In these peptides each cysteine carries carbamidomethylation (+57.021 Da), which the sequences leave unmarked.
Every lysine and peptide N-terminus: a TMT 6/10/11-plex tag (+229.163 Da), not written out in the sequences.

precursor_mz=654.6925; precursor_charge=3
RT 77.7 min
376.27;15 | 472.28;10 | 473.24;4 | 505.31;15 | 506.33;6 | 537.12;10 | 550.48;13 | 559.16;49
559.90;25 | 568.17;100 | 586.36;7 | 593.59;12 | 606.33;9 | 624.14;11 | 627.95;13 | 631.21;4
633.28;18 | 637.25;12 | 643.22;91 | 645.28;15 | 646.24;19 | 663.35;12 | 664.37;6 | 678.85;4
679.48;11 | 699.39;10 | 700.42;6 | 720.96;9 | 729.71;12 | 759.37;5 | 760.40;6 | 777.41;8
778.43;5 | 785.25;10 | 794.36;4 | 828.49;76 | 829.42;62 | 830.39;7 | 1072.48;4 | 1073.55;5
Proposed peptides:
- EQVLEPM(ox)LNGTEK (confident)
PTMs: oxidation on M7
Share of listed intensity explained: 47%
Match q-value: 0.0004
From protein: DNA topoisomerase 2-alpha (TOP2A, P11388)
Position in protein: 937-949
Species: Homo sapiens
Measured neutral mass: 1961.056 Da
Residues the ladder does not order: E1-V3, P6-M7
Labelled peaks: 376.27 (y1); 505.31 (y2); 606.33 (y3); 663.35 (y4); 777.41 (y5); 568.17 (y8++); 586.36 (b3); 699.39 (b4); 828.49 (b5); 1072.48 (b7); 537.12 (b7++); 593.59 (b8++); 678.85 (b10++); 645.28 (y4-H2O); 759.37 (y5-H2O); 760.40 (y5-NH3); 729.71 (b11++ or y11-H2O++); 506.33 (y2 13C); 664.37 (y4 13C); 778.43 (y5 13C)

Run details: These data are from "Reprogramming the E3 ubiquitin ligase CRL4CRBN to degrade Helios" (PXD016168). Taxon: Homo sapiens. Sample conditions: run type: fraction series; strain: Jurkat; material: cells; health: T-cell acute lymphoblastic leukemia cell line; time: 4 hours; tmt channels: vehicle (DMSO) x3, ALV1 1 µM, ALV2 1 µM; fraction: 2. Proteins were subjected to digestion with trypsin. How were the spectra acquired? On Orbitrap Fusion Lumos, using CID. MS2 resolution: low (0.5 m/z tolerance).